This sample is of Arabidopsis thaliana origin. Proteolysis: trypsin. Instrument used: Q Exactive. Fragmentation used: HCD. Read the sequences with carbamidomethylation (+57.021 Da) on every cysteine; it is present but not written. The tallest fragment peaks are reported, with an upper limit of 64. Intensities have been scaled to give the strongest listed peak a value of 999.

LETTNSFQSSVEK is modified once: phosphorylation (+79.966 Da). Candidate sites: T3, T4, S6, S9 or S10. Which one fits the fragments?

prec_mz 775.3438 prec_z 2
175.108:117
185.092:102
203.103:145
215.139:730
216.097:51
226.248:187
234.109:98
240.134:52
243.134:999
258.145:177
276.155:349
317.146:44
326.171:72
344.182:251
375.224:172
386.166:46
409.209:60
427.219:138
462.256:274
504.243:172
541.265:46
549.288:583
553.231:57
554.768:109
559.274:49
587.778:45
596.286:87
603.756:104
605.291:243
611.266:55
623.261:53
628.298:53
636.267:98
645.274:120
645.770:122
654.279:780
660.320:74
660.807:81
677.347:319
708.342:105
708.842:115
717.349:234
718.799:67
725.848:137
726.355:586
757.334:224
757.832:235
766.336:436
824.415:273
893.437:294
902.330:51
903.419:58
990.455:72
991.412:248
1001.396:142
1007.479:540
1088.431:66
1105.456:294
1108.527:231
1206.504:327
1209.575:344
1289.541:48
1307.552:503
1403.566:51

LETTNS[Phospho]FQSSVEK, modified at S6. The ion evidence from y9++ at 553.231, y8 at 991.412 and y9 at 1105.456 matches a modified S6 and not a modification on T4. Ion evidence (b3 at 344.182, y9 at 1105.456 and y10 at 1206.504) fits S6, not T3. y5 at 549.288, y6 at 677.347 and y7 at 824.415: consistent with S6, not with S9.

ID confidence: 99%
Ions assigned:
internal TT-CO: 175.11
internal TT-H2O: 185.09
internal TT: 203.10
a2: 215.14
internal TN: 216.10
b2: 243.13
y2-H2O: 258.15
y2: 276.16
internal TTN: 317.15
b3-H2O: 326.17
b3: 344.18
y3: 375.22
b4-H2O: 427.22
y4: 462.26
y9-H3PO4++: 504.24
b5-H2O: 541.27
y5: 549.29
y9++: 553.23
y10-H3PO4++: 554.77
b5: 559.27
y10++: 603.76
y11-H3PO4++: 605.29
b6-H3PO4: 628.30
y11-H2O++: 645.27
y11-NH3++: 645.77
y11++: 654.28
y6-NH3: 660.32
y6: 677.35
y12++: 718.80
precursor-H3PO4++: 726.36
precursor-H2O++: 766.34
y7: 824.42
y8-H3PO4: 893.44
b8-H3PO4: 903.42
b9-H3PO4: 990.46
y8: 991.41
b8: 1001.40
y9-H3PO4: 1007.48
b9: 1088.43
y9: 1105.46
y10-H3PO4: 1108.53
y10: 1206.50
y11-H3PO4: 1209.58
y11-H2O: 1289.54
y11: 1307.55
b12: 1403.57